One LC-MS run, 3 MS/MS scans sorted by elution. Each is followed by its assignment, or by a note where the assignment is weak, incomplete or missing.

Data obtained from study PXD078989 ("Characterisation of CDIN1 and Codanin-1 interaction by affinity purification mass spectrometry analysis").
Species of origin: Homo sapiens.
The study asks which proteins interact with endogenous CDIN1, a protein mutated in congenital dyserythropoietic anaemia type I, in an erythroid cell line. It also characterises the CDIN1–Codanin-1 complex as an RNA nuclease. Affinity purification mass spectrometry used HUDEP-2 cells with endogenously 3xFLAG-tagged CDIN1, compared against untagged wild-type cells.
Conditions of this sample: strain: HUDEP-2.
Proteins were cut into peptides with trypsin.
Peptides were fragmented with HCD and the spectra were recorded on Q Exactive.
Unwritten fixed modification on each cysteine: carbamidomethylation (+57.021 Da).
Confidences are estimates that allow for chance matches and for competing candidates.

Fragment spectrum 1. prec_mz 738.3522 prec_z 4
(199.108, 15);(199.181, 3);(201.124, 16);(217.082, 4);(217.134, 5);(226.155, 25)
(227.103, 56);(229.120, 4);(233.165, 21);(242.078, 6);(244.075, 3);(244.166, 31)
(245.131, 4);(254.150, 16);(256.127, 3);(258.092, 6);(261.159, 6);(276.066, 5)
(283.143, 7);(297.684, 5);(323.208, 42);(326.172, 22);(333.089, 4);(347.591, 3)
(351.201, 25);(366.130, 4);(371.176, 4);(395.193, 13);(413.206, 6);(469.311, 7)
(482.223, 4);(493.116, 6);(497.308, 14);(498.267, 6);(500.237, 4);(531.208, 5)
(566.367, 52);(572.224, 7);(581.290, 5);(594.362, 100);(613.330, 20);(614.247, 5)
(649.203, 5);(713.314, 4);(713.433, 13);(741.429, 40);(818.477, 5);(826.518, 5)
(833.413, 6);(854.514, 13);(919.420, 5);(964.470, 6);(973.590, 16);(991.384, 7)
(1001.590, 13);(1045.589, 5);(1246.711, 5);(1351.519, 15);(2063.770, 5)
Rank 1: DCGCKPCICTVPEVSSVFIFPPK(fo)PK
Certainty: tentative
Assigned peaks: {"y2-H2O+": 226.155, "y2+": 244.166, "b2+": 276.066, "y5++": 297.684, "VPE internal": 326.172, "b3+": 333.089, "PPK(fo) internal": 351.201, "PCI internal": 371.176, "PEVS internal": 413.206, "b4+": 493.116, "y4+": 497.308, "PEVSS internal": 500.237, "PCIC internal": 531.208, "y5+": 594.362, "y6+": 741.429, "y7+": 854.514, "b8+": 991.384, "y8+": 1001.590, "b11+": 1351.519}

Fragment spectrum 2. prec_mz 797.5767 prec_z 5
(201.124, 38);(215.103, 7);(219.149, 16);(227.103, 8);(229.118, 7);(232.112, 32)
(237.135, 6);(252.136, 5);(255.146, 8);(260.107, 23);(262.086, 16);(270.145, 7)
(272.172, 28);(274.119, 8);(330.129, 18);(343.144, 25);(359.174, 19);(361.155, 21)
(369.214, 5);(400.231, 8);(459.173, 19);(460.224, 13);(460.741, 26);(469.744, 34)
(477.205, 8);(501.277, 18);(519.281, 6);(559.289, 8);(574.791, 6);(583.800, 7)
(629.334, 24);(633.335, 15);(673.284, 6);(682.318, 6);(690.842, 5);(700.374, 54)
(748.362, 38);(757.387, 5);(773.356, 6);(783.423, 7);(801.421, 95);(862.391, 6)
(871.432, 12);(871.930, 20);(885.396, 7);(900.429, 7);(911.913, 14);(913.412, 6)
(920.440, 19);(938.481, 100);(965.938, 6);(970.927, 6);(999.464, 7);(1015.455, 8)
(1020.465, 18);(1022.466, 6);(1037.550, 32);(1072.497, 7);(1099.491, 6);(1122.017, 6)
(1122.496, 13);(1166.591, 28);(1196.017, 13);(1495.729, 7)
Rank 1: VTCVVVDISKDDPEVQFSWFVDDVEVHTAQTQPR, carrying a potassium ion in place of a proton (+37.956 Da) at an undetermined site
Certainty: good
Assigned peaks: {"b2+": 201.124, "VD internal": 215.103, "PE internal": 227.103, "EV internal": 229.118, "CV-CO internal": 232.112, "VH internal": 237.135, "y2-NH3+": 255.146, "CV internal": 260.107, "TC internal": 262.086, "y2+": 272.172, "SW internal": 274.119, "VDD internal": 330.129, "b3-H2O+": 343.144, "CVV internal": 359.174, "b3+": 361.155, "y3+": 400.231, "DDVE internal": 459.173, "b4+": 460.224, "y8-H2O++": 460.741, "y8++": 469.744, "y4+": 501.277, "y9++": 519.281, "b5+": 559.289, "y10-H2O++": 574.791, "y10++": 583.800, "y5+": 629.334, "y11++": 633.335, "y12++": 690.842, "y6+": 700.374, "y13++": 748.362, "y7+": 801.421, "y15++": 871.432, "y15++ 13C": 871.930, "b16++": 911.913, "y8+": 938.481, "y17-NH3++": 999.464, "b18-NH3++": 1020.465, "y9+": 1037.550, "b19++": 1122.017, "y10+": 1166.591}

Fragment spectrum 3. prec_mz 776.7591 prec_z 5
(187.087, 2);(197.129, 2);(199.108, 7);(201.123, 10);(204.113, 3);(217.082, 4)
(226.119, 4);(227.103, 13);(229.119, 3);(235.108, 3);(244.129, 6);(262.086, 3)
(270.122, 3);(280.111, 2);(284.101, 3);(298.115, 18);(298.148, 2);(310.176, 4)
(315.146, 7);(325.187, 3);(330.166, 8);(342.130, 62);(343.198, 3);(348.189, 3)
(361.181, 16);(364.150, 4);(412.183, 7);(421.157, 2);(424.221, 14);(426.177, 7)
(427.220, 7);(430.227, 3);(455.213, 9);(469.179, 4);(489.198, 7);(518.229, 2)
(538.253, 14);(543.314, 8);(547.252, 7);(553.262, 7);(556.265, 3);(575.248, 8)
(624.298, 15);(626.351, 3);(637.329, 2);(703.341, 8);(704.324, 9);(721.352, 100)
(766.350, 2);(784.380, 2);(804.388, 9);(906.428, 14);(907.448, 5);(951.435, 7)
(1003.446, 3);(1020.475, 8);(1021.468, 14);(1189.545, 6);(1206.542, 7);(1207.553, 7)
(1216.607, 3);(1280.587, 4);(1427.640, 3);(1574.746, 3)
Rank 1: DKVSLTCM(ox)ITDFFPEDITVEWQWN(deam)GQPAENYK picked at isotope +1
Certainty: tentative
Other candidates: DKVSLTCM(ox)ITDFFPEDITVEWQWNGQPAENYK picked at isotope +2 - tentative; DKVSLTCM(ox)ITDFFPEDITVEWQ(deam)WNGQPAENYK picked at isotope +1 - speculative
Deamidation and a 13C precursor both add about 1 Da.
Assigned peaks (best match): {"SL internal": 201.123, "TD internal": 217.082, "b2-H2O+": 226.119, "b2-NH3+": 227.103, "DI internal": 229.119, "b2+": 244.129, "TC internal": 262.086, "y2+": 310.176, "WQ internal": 315.146, "b3-H2O+": 325.187, "ITD internal": 330.166, "PED internal": 342.130, "b3+": 343.198, "y6++": 361.181, "TDF internal": 364.150, "PAEN internal": 412.183, "CM(ox)I internal": 421.157, "y3+": 424.221, "b4+": 430.227, "PEDI internal": 455.213, "FPED internal": 489.198, "b5+": 543.314, "y4+": 553.262, "PEDIT internal": 556.265, "PAENY internal": 575.248, "y5+": 624.298, "b6-H2O+": 626.351, "y6-H2O+": 703.341, "y6-NH3+": 704.324, "y6+": 721.352, "b7+": 804.388, "y8+": 906.428, "b8+": 951.435, "y9-H2O+": 1003.446, "y9+": 1021.468, "y10-H2O+": 1189.545, "y10+": 1207.553, "b11+": 1280.587, "b12+": 1427.640, "b13+": 1574.746}